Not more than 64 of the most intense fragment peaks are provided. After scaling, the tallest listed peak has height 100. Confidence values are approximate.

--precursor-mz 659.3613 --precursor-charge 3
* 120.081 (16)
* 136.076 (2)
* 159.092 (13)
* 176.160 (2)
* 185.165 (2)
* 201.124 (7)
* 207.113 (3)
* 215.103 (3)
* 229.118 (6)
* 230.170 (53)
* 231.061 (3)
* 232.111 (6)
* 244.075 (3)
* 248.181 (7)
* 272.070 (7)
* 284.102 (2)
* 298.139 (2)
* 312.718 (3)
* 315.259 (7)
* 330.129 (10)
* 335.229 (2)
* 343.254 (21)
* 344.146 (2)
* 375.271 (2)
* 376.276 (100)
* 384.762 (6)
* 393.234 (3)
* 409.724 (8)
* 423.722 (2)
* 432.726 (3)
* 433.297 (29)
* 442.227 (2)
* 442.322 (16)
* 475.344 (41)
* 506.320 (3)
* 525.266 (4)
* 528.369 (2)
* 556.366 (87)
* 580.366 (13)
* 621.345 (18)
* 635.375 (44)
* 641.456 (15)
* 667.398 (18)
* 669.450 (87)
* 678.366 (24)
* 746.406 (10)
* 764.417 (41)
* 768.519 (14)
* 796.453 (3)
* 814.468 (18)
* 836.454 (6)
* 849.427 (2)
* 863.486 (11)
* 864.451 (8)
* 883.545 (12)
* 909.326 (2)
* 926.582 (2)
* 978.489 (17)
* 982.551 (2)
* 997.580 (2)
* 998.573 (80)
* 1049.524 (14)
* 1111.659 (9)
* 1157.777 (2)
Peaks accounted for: imm F = 120.08; imm Y = 136.08; imm W = 159.09; tag ion = 230.17; y1 = 376.28; b1 = 393.23; y2 = 433.30; b2 = 506.32; y3 = 580.37; b3 = 621.35; y4 = 667.40; b4 = 678.37; y5-H2O = 796.45; y5 = 814.47; a5 = 836.45; b5 = 864.45; b6 = 978.49; b7 = 1049.52
Top candidate: [TMT6plex]-YLDGWNAIFSFGK[TMT6plex]
Confidence: 0.99
Formula: C90[13C]8H140N18[15N]2O23
Error: +0.6 ppm
Cleavages seen: 12 of 12
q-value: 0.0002
Protein: Sterol 26-hydroxylase, mitochondrial (CYP27A1, Q02318)
Location: 271-283
Taxon: Homo sapiens
Order not shown by the fragments: none

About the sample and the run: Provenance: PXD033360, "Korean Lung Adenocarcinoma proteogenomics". In terms of species, the sample is from Homo sapiens. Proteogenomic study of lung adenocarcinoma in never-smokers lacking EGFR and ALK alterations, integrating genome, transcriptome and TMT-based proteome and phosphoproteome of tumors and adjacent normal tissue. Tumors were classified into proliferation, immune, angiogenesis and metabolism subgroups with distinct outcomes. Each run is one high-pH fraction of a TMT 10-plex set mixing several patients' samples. Recorded for this sample: material: lung tissue; clinical group: never-smoker lung adenocarcinoma without EGFR or ALK alteration; extract: tryptic peptides, high-pH reversed-phase fraction, global proteome; fraction: 4. Digested with trypsin. Instrument and fragmentation method: Q Exactive, HCD.